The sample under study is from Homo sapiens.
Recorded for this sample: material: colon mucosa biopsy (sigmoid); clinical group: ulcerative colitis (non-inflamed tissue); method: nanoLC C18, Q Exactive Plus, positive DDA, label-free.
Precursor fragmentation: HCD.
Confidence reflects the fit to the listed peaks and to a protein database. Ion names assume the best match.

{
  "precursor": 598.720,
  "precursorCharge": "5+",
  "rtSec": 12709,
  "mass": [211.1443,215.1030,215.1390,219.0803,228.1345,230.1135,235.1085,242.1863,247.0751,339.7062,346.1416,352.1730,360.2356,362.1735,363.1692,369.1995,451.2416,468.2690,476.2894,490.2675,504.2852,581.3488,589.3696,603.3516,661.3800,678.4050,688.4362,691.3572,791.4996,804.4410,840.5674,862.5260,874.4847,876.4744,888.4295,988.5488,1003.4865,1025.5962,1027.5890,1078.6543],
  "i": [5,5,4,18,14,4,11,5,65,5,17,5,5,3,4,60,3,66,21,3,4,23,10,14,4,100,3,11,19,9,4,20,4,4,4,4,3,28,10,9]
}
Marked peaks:
369.1995  y3
468.2690  y4
581.3488  y5
678.4050  y6
339.7062  y6++
862.5260  y8
1025.5962  y9
247.0751  b2
346.1416  b3
352.1730  y3-NH3
451.2416  y4-NH3
661.3800  y6-NH3
219.0803  a2
211.1443  int. LP
215.1030  int. DV
228.1345  int. VQ
230.1135  int. TQ
235.1085  int. YA
242.1863  int. IK
362.1735  int. DFV
476.2894  int. LKYA
490.2675  int. KDFV
504.2852  int. IKDF
Rank 1: MDVQGSTQDSAIKDFVLKYALPLVGHR selected as M+1 - 0.90
Explained intensity: 80% | Bond coverage: 8 of 26 | Observed mass: 2988.564 Da (M+1 peak) | Residues the ladder does not order: M1-D2, Q4-K18, A20-L21, G25-R27